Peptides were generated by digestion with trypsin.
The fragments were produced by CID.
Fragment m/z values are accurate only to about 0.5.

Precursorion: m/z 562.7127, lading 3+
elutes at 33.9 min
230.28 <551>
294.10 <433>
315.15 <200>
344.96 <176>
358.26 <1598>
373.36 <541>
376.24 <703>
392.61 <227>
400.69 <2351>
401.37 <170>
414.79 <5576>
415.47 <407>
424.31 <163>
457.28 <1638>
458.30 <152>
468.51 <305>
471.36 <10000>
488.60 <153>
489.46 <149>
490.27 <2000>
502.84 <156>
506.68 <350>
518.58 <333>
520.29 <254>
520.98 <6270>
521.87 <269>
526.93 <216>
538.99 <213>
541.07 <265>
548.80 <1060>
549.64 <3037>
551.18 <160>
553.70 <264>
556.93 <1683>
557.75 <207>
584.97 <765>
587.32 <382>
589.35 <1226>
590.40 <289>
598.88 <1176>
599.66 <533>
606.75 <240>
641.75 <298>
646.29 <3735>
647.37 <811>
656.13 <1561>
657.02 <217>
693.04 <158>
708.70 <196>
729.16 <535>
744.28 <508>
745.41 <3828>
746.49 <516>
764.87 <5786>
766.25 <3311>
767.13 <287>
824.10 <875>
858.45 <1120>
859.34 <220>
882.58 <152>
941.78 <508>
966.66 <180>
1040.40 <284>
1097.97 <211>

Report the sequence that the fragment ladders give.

The precursor at m/z 562.7127 with charge 3+ has a neutral mass of 1685.116 Da.

Reading the y ions from the C-terminus, with water plus a proton (19.018) as the start:
y1 376.24: +357.22 = K(+229.16)
y2 490.27: +114.03 = N
y3 589.35: +99.08 = V
y4 646.29: +56.94 = G
y5 745.41: +99.12 = V
y6 858.45: +113.04 = L/I
Interval from the last y ion to the full peptide (MH+): 827.67 = a gap that this step does not resolve

Reading, N- to C-terminus: {827.67}LVGVNK[TMT6plex] (unresolved stretches are given as masses). L is written for L/I.

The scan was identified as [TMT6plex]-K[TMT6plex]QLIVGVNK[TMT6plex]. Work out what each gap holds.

The gap of 827.67 is [TMT6plex]-K[TMT6plex]QL, calculated 827.563.
The peptide's calculated mass is 1685.117 Da.

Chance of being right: 0.99
Peak identities:
- 358.26: y1-H2O or b2++
- 373.36: y5++
- 376.24: y1
- 414.79: b3++
- 471.36: b4++
- 490.27: y2
- 520.98: b5++
- 549.64: b6++
- 556.93: precursor-H2O+++
- 587.32: b1
- 589.35: y3
- 590.40: y3 M+1
- 598.88: b7++
- 646.29: y4
- 647.37: y4 M+1
- 656.13: b8++
- 745.41: y5
- 746.49: y5 M+1
- 858.45: y6
- 859.34: y6 M+1